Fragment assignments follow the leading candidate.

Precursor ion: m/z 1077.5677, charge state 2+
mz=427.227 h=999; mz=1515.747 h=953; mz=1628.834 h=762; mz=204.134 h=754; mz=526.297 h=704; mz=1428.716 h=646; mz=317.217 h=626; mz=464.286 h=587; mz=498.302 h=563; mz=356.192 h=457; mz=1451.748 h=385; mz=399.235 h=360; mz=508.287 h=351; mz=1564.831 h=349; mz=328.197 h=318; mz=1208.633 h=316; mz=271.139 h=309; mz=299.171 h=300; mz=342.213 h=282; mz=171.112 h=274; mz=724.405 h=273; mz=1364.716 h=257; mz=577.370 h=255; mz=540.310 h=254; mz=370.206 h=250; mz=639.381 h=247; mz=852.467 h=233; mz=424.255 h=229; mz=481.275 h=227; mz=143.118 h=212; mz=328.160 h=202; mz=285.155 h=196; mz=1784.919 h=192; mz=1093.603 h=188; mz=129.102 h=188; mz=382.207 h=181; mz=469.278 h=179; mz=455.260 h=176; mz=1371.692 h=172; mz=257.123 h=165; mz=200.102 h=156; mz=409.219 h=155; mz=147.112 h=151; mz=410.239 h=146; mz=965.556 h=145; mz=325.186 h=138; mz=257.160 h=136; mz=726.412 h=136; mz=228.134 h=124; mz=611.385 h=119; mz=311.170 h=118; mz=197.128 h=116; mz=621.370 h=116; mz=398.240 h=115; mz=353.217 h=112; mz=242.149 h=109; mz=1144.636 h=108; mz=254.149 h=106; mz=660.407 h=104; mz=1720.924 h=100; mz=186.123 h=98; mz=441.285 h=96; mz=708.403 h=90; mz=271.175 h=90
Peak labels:
147.11 y1+
204.13 y2+
317.22 y3+
464.29 y4+
577.37 y5+
724.41 y6+
852.47 y7+
1093.60 y9+
1208.63 y10+
1371.69 y11+
1428.72 y12+
1515.75 y13+
1628.83 y14+
1784.92 y16+
171.11 b2+
242.15 b3+
299.17 b4+
370.21 b5+
427.23 b6+
526.30 b7+
639.38 b8+
726.41 b9+
129.10 y1-H2O+
186.12 y2-H2O+
660.41 y6-CH4SO+
1144.64 y10-CH4SO+
1364.72 y12-CH4SO+
1451.75 y13-CH4SO+
1564.83 y14-CH4SO+
1720.92 y16-CH4SO+
409.22 b6-H2O+
508.29 b7-H2O+
621.37 b8-H2O+
708.40 b9-H2O+
143.12 a2+
271.18 a4+
342.21 a5+
399.24 a6+
498.30 a7+
611.39 a8+
200.10 internal-AGA
228.13 internal-VAG
257.12 internal-AGAG
285.16 internal-GAGV
Suggested sequence: AVAGAGVLSGYDQLQM[+15.9949]LFLGK
Conf.: 99%
Other possibilities: none found
Modified residues: oxidation on M16; Molecular formula: C97H156N24O29S; Theoretical neutral mass: 2153.1191 Da; Mass error: +0.8 ppm; Matched intensity: 78%; Cleavages seen: 18 of 20; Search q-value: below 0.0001; Residues whose order the peaks leave open: A1-V2, Q13-L14

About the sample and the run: Sample: Marchantia polymorpha. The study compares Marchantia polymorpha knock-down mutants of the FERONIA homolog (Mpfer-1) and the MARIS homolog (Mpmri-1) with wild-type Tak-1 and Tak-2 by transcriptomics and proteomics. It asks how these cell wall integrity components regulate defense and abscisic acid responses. Recorded for this sample: run type: fraction series; material: thallus with rhizoids; pooled conditions: Tak-1, Tak-2, Mpfer-1, Mpmri-1; extract: strong cation exchange fractionation; fraction: SCX fraction 8. The digest was prepared with trypsin. The mass spectrometer used was Q Exactive Plus, with HCD as the fragmentation method.